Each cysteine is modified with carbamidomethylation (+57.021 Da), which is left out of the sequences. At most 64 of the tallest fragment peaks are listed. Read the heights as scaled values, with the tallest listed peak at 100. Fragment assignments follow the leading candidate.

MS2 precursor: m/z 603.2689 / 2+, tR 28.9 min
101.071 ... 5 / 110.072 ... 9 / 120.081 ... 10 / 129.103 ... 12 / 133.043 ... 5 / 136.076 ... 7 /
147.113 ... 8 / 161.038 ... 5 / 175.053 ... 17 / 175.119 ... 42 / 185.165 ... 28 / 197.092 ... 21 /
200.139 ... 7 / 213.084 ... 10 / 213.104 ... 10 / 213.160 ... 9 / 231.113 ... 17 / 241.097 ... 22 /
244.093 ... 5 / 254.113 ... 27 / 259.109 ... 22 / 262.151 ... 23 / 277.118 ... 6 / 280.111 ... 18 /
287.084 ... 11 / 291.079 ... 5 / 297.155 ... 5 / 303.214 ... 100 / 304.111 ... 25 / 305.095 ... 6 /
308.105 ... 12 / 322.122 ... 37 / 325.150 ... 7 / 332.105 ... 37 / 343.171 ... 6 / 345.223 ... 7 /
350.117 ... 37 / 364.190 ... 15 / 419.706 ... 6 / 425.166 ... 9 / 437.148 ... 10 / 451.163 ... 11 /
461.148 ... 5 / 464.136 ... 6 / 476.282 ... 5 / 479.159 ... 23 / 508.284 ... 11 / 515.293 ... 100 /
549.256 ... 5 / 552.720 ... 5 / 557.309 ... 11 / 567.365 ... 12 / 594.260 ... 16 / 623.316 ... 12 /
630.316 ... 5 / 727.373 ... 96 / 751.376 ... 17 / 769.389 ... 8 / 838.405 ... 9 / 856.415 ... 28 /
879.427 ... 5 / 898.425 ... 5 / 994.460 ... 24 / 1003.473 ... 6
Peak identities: {"imm(F)": 120.081, "imm(C(cam))": 133.043, "a1+": 175.053, "y1+": 175.119, "int FE-H2O": 259.109, "int FE": 277.118, "y2+": 303.214, "a2+": 322.122, "b2-H2O+": 332.105, "b2+": 350.117, "y6++": 364.190, "y7-H2O++": 419.706, "int PDPD": 425.166, "a3+": 451.163, "b3-H2O+": 461.148, "b3+": 479.159, "y4+": 515.293, "precursor-H2O++": 594.260, "y5+": 630.316, "y6+": 727.373, "y7-H2O+": 838.405, "y7+": 856.415}
Likeliest peptide: [Acetyl]-CFEPDPDKR (0.99)
Molecular formula: C51H76N14O18S; Theoretical neutral mass: 1204.5183 Da; Observed mass: 1204.523 Da; Residues the ladder does not order: C1-F2, P6-D7

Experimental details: The sample originates from Homo sapiens. Experimental condition: tag: FLAG. Proteolytic enzyme: trypsin. Fragmentation | HCD.